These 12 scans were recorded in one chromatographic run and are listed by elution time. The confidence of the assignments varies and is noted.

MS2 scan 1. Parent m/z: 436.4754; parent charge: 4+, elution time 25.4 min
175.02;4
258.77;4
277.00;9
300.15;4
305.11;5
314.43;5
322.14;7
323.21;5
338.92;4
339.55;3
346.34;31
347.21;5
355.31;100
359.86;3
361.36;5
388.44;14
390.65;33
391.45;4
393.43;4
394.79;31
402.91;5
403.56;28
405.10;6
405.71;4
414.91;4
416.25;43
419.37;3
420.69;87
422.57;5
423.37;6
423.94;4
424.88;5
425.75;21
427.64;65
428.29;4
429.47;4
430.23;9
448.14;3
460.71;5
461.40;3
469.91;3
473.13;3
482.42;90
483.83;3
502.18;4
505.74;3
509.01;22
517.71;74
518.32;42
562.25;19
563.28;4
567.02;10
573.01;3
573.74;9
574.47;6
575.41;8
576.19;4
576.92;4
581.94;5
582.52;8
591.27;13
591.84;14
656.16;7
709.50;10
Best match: [+304.2071]-QEM[+15.9949]ASASSSQR[+28.0313]GR
Confidence: moderate
Lower-ranked matches: none found
Fragment matches:
| m/z | ion |
|---|---|
| 482.42 | y9^2+ |
| 517.71 | y10^2+ |
| 416.25 | y3 |
| 394.79 | y11^3+ |
| 403.56 | y7^2+ |
| 509.01 | y10-H2O^2+ |
| 562.25 | b2 |
| 591.27 | y11^2+ or b9-H2O^2+ |
| 709.50 | b3 |
| 430.23 | y8-NH3^2+ or y8-H2O^2+ |
| 582.52 | y11-H2O^2+ |
| 563.28 | b2 13C |
| 175.02 | y1 |

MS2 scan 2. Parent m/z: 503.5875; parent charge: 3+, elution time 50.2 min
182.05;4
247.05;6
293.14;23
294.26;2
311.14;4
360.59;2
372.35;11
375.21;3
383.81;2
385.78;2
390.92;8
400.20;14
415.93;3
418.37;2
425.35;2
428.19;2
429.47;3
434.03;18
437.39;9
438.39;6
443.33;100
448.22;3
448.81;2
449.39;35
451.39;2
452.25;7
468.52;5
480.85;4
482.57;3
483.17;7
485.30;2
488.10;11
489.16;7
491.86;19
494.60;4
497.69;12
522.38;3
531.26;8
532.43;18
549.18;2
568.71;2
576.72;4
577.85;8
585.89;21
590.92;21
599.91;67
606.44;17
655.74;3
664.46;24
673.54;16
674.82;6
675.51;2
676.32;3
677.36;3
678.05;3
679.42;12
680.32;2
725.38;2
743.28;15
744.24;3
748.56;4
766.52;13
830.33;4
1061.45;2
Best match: [+304.2071]-LNFSHGTHEY
Confidence: very high
Lower-ranked matches: none found
Modified residues: a TMTpro tag on the N-terminus
Molecular formula: C62[13C]7H98N16[15N]2O20
Stretches of unproven order: G6-T7
Fragment matches:
| m/z | ion |
|---|---|
| 443.33 | b9^3+ or b5-H2O^2+ |
| 599.91 | b8^2+ |
| 664.46 | b9^2+ |
| 293.14 | y2-H2O |
| 590.92 | b8-H2O^2+ |
| 532.43 | b2 |
| 606.44 | y5 |
| 743.28 | y6 |
| 766.52 | b4 |
| 679.42 | b3 |
| 497.69 | p-H2O^3+ |
| 372.35 | y6^2+ |
| 452.25 | b5^2+ |
| 830.33 | y7 |
| 182.05 | y1 |
| 748.56 | b4-H2O |
| 311.14 | y2 |
| 415.93 | y7^2+ |
| 448.22 | y3 |
| 744.24 | y6 13C |
| 680.32 | b3 13C |
| 418.37 | b1 |

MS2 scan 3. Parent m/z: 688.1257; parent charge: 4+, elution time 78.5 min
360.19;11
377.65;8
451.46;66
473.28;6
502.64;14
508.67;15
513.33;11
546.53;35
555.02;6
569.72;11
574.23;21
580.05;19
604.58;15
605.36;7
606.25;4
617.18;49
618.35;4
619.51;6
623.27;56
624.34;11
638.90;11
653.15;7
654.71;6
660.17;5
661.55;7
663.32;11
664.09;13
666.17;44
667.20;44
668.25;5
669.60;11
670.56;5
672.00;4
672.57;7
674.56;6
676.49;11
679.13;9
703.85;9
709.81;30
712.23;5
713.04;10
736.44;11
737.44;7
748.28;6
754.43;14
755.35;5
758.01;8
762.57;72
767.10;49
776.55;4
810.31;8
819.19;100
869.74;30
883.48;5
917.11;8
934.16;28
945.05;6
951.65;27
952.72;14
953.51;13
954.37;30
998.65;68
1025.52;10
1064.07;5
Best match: [+304.2071]-AEVGK[+304.2071]DESVITEEMN[+0.9840]GK[+304.2071]
Confidence: very high
Lower-ranked matches: none found
Modified residues: a TMTpro tag on the N-terminus, a TMTpro tag on K5, deamidation on N15 and a TMTpro tag on K17
Molecular formula: C99[13C]21H200N22[15N]6O41S
Stretches of unproven order: A1-V3, K5-E7
Fragment matches:
| m/z | ion |
|---|---|
| 819.19 | b10^2+ |
| 762.57 | b9^2+ |
| 998.65 | b13^2+ |
| 451.46 | y1 |
| 623.27 | y3 |
| 869.74 | b11^2+ |
| 934.16 | b12^2+ |
| 604.58 | b3 |
| 508.67 | y2 |
| 754.43 | y4 |
| 624.34 | y3 13C |
| 736.44 | y4-H2O |
| 663.32 | y9^2+ |
| 669.60 | b7^2+ |
| 713.04 | b8^2+ |
| 661.55 | b4 |
| 883.48 | y5 |
| 755.35 | y4 13C |

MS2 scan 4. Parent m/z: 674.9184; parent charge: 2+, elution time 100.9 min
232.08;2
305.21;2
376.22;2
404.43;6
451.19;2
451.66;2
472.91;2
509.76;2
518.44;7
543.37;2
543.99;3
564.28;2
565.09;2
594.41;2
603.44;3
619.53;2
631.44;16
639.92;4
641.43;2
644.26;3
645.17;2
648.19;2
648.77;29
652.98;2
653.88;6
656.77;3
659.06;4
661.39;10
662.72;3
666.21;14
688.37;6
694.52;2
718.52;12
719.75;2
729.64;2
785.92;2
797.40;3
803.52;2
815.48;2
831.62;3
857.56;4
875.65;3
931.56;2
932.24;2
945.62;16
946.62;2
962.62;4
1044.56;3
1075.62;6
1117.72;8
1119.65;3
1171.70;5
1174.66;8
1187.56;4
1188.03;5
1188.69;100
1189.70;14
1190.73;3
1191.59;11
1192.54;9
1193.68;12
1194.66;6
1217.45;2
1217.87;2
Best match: [+304.2071]-VNIPSFIVR
Confidence: very high
Lower-ranked matches: none found
Modified residues: a TMTpro tag on the N-terminus
Molecular formula: C57[13C]7H106N14[15N]2O15
Stretches of unproven order: P4-S5
Fragment matches:
| m/z | ion |
|---|---|
| 945.62 | y8 |
| 631.44 | b3 |
| 666.21 | p-H2O^2+ |
| 718.52 | y6 |
| 1174.66 | b8 |
| 518.44 | b2 |
| 1075.62 | b7 |
| 404.43 | b1 |
| 962.62 | b6 |
| 831.62 | y7 |
| 946.62 | y8 13C |
| 815.48 | b5 |

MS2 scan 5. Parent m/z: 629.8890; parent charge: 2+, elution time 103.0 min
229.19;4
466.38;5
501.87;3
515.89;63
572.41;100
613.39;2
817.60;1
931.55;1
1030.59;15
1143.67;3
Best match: [+304.2071]-VTIAQGGVLP
Confidence: high
Lower-ranked matches: none found
Modified residues: a TMTpro tag on the N-terminus
Molecular formula: C51[13C]7H100N12[15N]2O16
Stretches of unproven order: V1-Q5
Fragment matches:
| m/z | ion |
|---|---|
| 1030.59 | b8 |
| 229.19 | y2 |
| 1143.67 | b9 |
| 931.55 | b7 |
| 817.60 | b5 |

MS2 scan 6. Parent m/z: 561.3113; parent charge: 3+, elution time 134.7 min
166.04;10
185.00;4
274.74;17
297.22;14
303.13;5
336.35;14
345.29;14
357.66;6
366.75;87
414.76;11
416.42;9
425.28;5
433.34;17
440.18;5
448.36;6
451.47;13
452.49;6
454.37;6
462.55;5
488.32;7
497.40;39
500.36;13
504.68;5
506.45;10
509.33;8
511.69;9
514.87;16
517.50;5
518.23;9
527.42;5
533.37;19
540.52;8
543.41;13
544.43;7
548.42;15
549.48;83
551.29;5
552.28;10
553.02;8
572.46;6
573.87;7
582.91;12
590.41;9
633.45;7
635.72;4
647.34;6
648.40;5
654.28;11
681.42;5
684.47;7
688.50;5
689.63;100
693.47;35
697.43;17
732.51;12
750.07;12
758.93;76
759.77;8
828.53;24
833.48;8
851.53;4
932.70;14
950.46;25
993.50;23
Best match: [+304.2071]-ALTVPELTQQMF
Confidence: very high
Lower-ranked matches: none found
Modified residues: a TMTpro tag on the N-terminus
Molecular formula: C70[13C]7H125N15[15N]2O22S
Stretches of unproven order: A1-T3, P5-L7, T8-Q9
Fragment matches:
| m/z | ion |
|---|---|
| 689.63 | b4 |
| 758.93 | b11^2+ |
| 693.47 | b10^2+ |
| 993.50 | y8 |
| 514.87 | b7^2+ |
| 297.22 | y2 |
| 750.07 | b11-H2O^2+ |
| 654.28 | y5 |
| 166.04 | y1 |
| 590.41 | b3 |
| 684.47 | b10-H2O^2+ |
| 572.46 | b3-H2O |
| 425.28 | y3 |

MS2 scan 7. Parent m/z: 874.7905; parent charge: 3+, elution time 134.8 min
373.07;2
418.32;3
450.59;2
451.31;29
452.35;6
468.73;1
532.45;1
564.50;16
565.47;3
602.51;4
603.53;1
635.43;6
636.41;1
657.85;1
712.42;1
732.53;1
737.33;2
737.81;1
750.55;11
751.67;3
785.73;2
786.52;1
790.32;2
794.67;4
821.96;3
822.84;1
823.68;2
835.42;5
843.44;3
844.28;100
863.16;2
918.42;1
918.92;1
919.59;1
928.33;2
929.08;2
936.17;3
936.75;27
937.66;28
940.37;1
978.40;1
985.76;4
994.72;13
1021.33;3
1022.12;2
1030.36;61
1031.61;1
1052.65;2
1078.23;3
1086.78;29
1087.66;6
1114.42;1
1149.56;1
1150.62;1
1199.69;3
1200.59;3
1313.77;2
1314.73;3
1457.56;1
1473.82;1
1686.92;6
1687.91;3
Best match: [+304.2071]-LLAGYDDFNC[+57.0215]NVWDALK[+304.2071]
Confidence: very high
Lower-ranked matches: none found
Modified residues: a TMTpro tag on the N-terminus, carbamidomethylation on C10 and a TMTpro tag on K17
Molecular formula: C107[13C]14H182N24[15N]4O34S
Stretches of unproven order: L2-A3, G4-D6, N11-V12
Fragment matches:
| m/z | ion |
|---|---|
| 844.28 | b12^2+ |
| 1030.36 | b15^2+ |
| 451.31 | y1 |
| 1086.78 | b16^2+ |
| 937.66 | b6 |
| 936.75 | y5 |
| 564.50 | y2 |
| 994.72 | b14^2+ |
| 750.55 | y4 |
| 635.43 | y3 |
| 1686.92 | b12 |
| 452.35 | y1 13C |
| 602.51 | b3 |
| 985.76 | b14-H2O^2+ |
| 1687.91 | b12 13C |
| 1199.69 | b8 |
| 751.67 | y4 13C |
| 565.47 | y2 13C |
| 418.32 | b1 |
| 843.44 | y11^2+ |
| 1052.65 | b7 |
| 1313.77 | b9 |
| 1473.82 | b10 |
| 603.53 | b3 13C |
| 636.41 | y3 13C |

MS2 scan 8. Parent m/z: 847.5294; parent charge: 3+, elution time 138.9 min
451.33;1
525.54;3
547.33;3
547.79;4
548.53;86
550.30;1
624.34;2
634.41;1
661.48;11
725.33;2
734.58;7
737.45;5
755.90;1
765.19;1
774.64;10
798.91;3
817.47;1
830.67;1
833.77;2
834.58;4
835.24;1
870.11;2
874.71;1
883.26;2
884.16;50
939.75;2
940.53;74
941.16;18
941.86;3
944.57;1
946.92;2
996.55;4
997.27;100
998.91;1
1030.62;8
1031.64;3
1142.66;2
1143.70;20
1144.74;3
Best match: [+304.2071]-VTIAQGGVLPN[+0.9840]IQAVLLPK[+304.2071]
Confidence: moderate
Lower-ranked matches: [+304.2071]-VTIAQGGVLPNIQ[+0.9840]AVLLPK[+304.2071], very low
Same sequence; the site is what is uncertain.
Fragment matches for the leading candidate:
| m/z | ion |
|---|---|
| 997.27 | b17^2+ |
| 548.53 | y2 |
| 940.53 | b16^2+ |
| 884.16 | b15^2+ |
| 1143.70 | b9 |
| 661.48 | y3 |
| 774.64 | y4 |
| 1030.62 | b8 |
| 1144.74 | b9 13C |
| 1031.64 | b8 13C |
| 798.91 | b13^2+ |

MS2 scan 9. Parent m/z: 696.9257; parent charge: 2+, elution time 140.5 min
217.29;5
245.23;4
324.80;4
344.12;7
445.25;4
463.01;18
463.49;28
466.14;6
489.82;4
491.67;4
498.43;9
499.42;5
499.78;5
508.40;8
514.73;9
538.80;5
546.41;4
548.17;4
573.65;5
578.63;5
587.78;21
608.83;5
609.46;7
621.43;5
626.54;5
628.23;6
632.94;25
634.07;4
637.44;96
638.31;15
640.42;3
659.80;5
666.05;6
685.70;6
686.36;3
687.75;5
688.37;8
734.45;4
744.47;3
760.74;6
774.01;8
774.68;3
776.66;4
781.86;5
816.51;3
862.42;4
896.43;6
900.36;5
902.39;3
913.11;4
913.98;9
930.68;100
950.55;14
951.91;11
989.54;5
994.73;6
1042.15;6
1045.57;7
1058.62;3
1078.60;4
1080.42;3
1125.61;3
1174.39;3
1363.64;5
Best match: [+304.2071]-VAALTGLPFVT
Confidence: very high
Lower-ranked matches: none found
Modified residues: a TMTpro tag on the N-terminus
Molecular formula: C60[13C]7H110N12[15N]2O17
Stretches of unproven order: T5-L7, P8-T11
Fragment matches:
| m/z | ion |
|---|---|
| 930.68 | b7 |
| 463.49 | y4 |
| 989.54 | y10 |
| 900.36 | y9-H2O |
| 734.45 | y7 |
| 445.25 | y4-H2O |
| 546.41 | b3 |

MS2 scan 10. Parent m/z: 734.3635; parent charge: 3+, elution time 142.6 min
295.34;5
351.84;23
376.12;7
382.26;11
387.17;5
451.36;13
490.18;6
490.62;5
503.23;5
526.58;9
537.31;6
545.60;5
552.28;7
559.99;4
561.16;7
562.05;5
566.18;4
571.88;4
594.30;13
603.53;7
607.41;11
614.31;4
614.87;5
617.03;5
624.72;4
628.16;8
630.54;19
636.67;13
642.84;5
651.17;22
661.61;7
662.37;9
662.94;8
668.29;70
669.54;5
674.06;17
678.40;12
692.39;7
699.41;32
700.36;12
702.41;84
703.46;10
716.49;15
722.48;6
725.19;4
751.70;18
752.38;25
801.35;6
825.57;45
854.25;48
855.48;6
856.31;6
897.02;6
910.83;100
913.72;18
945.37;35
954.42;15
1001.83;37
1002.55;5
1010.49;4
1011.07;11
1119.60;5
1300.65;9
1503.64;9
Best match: [+304.2071]-ANPDPNC[+57.0215]C[+57.0215]LGVFGLSLY
Confidence: high
Lower-ranked matches: none found
Modified residues: a TMTpro tag on the N-terminus, carbamidomethylation on C7 and carbamidomethylation on C8
Molecular formula: C91[13C]7H150N22[15N]2O29S2
Stretches of unproven order: P3-D4, P5-L9, G10-V11
Fragment matches:
| m/z | ion |
|---|---|
| 910.83 | b14^2+ |
| 702.41 | b4 or b10^2+ |
| 854.25 | b13^2+ |
| 825.57 | b12^2+ |
| 1001.83 | b16-H2O^2+ |
| 945.37 | b15-H2O^2+ |
| 699.41 | y6 |
| 351.84 | b4^2+ |
| 751.70 | b11^2+ |
| 913.72 | b6 or y16^2+ |
| 674.06 | b9^2+ |
| 954.42 | b15^2+ |
| 700.36 | y6 13C |
| 382.26 | y3 |
| 552.28 | y5 |
| 376.12 | b1 |
| 490.18 | b2 |
| 295.34 | y2 |
| 1010.49 | b16^2+ |

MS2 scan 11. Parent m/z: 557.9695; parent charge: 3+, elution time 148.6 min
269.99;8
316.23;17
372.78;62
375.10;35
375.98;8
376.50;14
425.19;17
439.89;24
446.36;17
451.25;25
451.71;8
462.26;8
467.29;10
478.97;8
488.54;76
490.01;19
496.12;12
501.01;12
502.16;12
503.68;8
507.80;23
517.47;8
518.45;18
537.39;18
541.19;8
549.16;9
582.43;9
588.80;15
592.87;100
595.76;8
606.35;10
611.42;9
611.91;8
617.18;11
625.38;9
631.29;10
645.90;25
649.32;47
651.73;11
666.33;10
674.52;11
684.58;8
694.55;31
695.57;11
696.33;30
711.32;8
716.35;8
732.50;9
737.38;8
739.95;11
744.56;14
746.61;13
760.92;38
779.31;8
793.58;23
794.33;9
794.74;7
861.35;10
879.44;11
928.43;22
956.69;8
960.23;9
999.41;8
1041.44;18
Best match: [+304.2071]-NVLIFDLGGGTFD
Confidence: high
Lower-ranked matches: none found
Modified residues: a TMTpro tag on the N-terminus
Molecular formula: C71[13C]7H119N15[15N]2O23
Stretches of unproven order: N1-V2, F5-D6, L7-G8, T11-D13
Fragment matches:
| m/z | ion |
|---|---|
| 372.78 | b4^2+ |
| 649.32 | y7-NH3 |
| 760.92 | b12-H2O^2+ |
| 645.90 | b10^2+ |
| 928.43 | y9 |
| 518.45 | b2 |
| 1041.44 | y10 |
| 588.80 | b8^2+ |
| 744.56 | b4 |
| 496.12 | y5 |
| 631.29 | b3 |
| 666.33 | y7 |

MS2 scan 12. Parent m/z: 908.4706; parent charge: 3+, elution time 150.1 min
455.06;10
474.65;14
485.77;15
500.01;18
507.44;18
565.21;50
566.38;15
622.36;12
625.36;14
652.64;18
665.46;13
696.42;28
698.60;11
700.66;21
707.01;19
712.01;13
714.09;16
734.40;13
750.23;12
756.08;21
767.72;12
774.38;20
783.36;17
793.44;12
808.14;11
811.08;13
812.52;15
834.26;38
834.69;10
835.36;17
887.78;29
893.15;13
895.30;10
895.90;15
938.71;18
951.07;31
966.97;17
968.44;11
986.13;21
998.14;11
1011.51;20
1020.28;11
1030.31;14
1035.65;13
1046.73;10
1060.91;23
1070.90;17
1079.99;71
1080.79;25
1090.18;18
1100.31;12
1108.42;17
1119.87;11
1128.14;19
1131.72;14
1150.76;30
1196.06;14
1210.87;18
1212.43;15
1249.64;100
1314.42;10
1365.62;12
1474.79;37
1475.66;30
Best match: [+304.2071]-YVEPIEDVPC[+57.0215]GNIVGLVGVDQF
Confidence: high
Lower-ranked matches: none found
Modified residues: a TMTpro tag on the N-terminus and carbamidomethylation on C10
Molecular formula: C117[13C]7H192N26[15N]2O38S
Stretches of unproven order: Y1-E3, I5-E6, P9-N12, G15-V17, G18-F22
Fragment matches:
| m/z | ion |
|---|---|
| 1249.64 | b8 |
| 1079.99 | b17^2+ |
| 565.21 | y5 |
| 834.26 | y8 |
| 1474.79 | y14 |
| 1150.76 | b7 |
| 1475.66 | y14 13C |
| 696.42 | b3 |
| 566.38 | y5 13C |
| 895.90 | b13^2+ |
| 1035.65 | b6 |
| 793.44 | b4 |
| 1046.73 | y10 |

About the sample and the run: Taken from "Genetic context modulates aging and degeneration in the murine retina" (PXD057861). Sample from Mus musculus. Sample details: material: retina; mixed conditions: nine mouse strains at 4, 12 and 18 months, both sexes, plus pooled carrier channel. The protein sample was treated with trypsin for digestion. Fragment spectra were generated by CID and measured on Orbitrap Eclipse. Fragment m/z values are accurate only to about 0.5.